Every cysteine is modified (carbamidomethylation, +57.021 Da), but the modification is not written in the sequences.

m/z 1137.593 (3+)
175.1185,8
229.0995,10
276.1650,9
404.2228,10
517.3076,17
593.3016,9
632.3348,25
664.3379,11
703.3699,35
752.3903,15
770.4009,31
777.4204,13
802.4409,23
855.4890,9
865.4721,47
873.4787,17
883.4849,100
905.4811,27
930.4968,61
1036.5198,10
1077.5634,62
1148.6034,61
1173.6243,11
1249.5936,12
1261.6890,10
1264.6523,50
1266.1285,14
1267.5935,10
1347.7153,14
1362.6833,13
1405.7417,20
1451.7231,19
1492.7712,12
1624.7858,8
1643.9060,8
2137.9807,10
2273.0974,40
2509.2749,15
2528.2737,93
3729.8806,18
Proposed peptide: LAEGTGLQIPPAAQQALQMSGSLAFGAVADLQTR
Certainty: 99%
Also possible: n/a
Mods: none | Formula: C148H244N42O48S | Calculated monoisotopic mass: 3409.7664 Da | Intensity explained: 75% | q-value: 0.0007 | Protein: Isoform 2 of RNA-binding protein 39 (RBM39, Q14498-2)
Annotation: y1 (175.1185) | y2 (276.1650) | y3 (404.2228) | y4 (517.3076) | y5 (632.3348) | y6 (703.3699) | y7 (802.4409) | y8 (873.4787) | y9 (930.4968) | y10 (1077.5634) | y11 (1148.6034) | y12 (1261.6890) | y14 (1405.7417) | y15 (1492.7712) | y25 (2528.2737) | y25^2 (1264.6523) | b8 (770.4009) | b9 (883.4849) | b14 (1347.7153) | b8-H2O (752.3903) | b9-H2O (865.4721) | a9 (855.4890) | internal PPAAQQ (593.3016)

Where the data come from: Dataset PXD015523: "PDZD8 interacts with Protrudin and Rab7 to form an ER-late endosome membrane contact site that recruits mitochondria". Origin (species): Homo sapiens. The sample: strain: HCT116; material: cells; treatment: DSP crosslinking; extract: immunoprecipitation, on-bead tryptic digest. Digestion was done with trypsin. The peptides were measured on Q Exactive Plus. Multiply charged fragments may be listed at their singly charged m/z, since the data were charge-deconvoluted.